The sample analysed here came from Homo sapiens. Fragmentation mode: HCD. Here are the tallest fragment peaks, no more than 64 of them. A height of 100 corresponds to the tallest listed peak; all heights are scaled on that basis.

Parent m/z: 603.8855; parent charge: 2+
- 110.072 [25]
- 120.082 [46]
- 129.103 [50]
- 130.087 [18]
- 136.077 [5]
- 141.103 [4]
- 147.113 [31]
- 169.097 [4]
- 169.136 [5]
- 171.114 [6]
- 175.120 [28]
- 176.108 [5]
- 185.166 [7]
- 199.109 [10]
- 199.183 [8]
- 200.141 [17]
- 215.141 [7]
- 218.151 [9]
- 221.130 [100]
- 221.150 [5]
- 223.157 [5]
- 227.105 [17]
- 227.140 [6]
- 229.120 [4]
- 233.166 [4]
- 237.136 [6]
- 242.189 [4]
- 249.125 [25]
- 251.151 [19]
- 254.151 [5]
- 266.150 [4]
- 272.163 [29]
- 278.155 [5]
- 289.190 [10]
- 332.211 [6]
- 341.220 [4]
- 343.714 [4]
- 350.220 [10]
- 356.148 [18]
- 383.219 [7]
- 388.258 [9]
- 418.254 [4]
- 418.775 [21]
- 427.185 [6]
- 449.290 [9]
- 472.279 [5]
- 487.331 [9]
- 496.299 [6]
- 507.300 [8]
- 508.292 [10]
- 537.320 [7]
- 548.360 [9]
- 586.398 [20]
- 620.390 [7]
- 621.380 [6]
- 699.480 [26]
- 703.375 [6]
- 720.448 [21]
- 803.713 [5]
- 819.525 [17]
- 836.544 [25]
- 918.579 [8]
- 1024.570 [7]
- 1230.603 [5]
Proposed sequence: TGLVHLVVVAAK (99%)
Formula: C56H99N15O14 | Calculated monoisotopic mass: 1205.7496 Da | Cleavages seen: 9 of 11 | Source protein: Uncharacterized protein KIAA2013 (KIAA2013, Q8IYS2) | Protein's organism: Homo sapiens | Residues the ladder does not order: T1-L3
Identified fragments:
- 110.072 [25] "immonium H"
- 120.082 [46] "n/a"
- 129.103 [50] "y1-18"
- 130.087 [18] "y1-17"
- 136.077 [5] "n/a"
- 141.103 [4] "n/a"
- 147.113 [31] "y1"
- 169.097 [4] "n/a"
- 169.136 [5] "n/a"
- 171.114 [6] "n/a"
- 175.120 [28] "n/a"
- 176.108 [5] "n/a"
- 185.166 [7] "n/a"
- 199.109 [10] "n/a"
- 199.183 [8] "n/a"
- 200.141 [17] "y2-18"
- 215.141 [7] "n/a"
- 218.151 [9] "y2"
- 221.130 [100] "n/a"
- 221.150 [5] "n/a"
- 223.157 [5] "n/a"
- 227.105 [17] "n/a"
- 227.140 [6] "n/a"
- 229.120 [4] "n/a"
- 233.166 [4] "n/a"
- 237.136 [6] "n/a"
- 242.189 [4] "n/a"
- 249.125 [25] "n/a"
- 251.151 [19] "n/a"
- 254.151 [5] "b3-18"
- 266.150 [4] "n/a"
- 272.163 [29] "b3"
- 278.155 [5] "n/a"
- 289.190 [10] "y3"
- 332.211 [6] "n/a"
- 341.220 [4] "internal VVAA"
- 343.714 [4] "n/a"
- 350.220 [10] "internal LVH"
- 356.148 [18] "n/a"
- 383.219 [7] "n/a"
- 388.258 [9] "y4"
- 418.254 [4] "n/a"
- 418.775 [21] "y8(2+)"
- 427.185 [6] "n/a"
- 449.290 [9] "internal VHLV"
- 472.279 [5] "n/a"
- 487.331 [9] "y5"
- 496.299 [6] "n/a"
- 507.300 [8] "n/a"
- 508.292 [10] "b5"
- 537.320 [7] "n/a"
- 548.360 [9] "n/a"
- 586.398 [20] "y6"
- 620.390 [7] "n/a"
- 621.380 [6] "b6"
- 699.480 [26] "y7"
- 703.375 [6] "n/a"
- 720.448 [21] "b7"
- 803.713 [5] "n/a"
- 819.525 [17] "b8"
- 836.544 [25] "y8"
- 918.579 [8] "b9"
- 1024.570 [7] "n/a"
- 1230.603 [5] "n/a"